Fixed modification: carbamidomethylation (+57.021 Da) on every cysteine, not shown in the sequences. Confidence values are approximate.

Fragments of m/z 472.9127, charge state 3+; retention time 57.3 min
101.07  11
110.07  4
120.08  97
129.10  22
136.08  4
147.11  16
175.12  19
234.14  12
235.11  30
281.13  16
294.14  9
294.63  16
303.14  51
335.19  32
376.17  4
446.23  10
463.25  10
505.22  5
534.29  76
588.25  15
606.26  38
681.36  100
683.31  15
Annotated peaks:
ion	m/z
y1 +K	147.11
y2 +S	234.14
y3 +T	335.19
y4 +Q	463.25
y5 +A	534.29
y6 +F	681.36
y1-H2O	129.10
y4-NH3	446.23
b3-H2O	376.17
b4-NH3	505.22
b5-NH3	606.26
b5-H2O++	303.14
a1	101.07
imm(H)	110.07
imm(F)	120.08
Suggested sequence: QQHQTLFAQTSK
Confidence: confident, 99%
Not ruled out: none
Mods: none
Calculated monoisotopic mass: 1415.7157 Da
Error: +0.4 ppm
Matched intensity: 80%
Organism: Pseudomonas putida
Observed mass: 1415.716 Da
Order taken from the database: Q1-L6

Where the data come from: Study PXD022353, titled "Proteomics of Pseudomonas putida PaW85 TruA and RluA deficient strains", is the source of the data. organism=Pseudomonas putida KT2440. The sample: strain: PaW85 (KT2440 isogenic); material: whole cells; genotype: truA deletion; medium: M9 glucose + casamino acids; time: mid-log phase. The enzyme used for digestion was trypsin. Spectrometer: LTQ Orbitrap XL.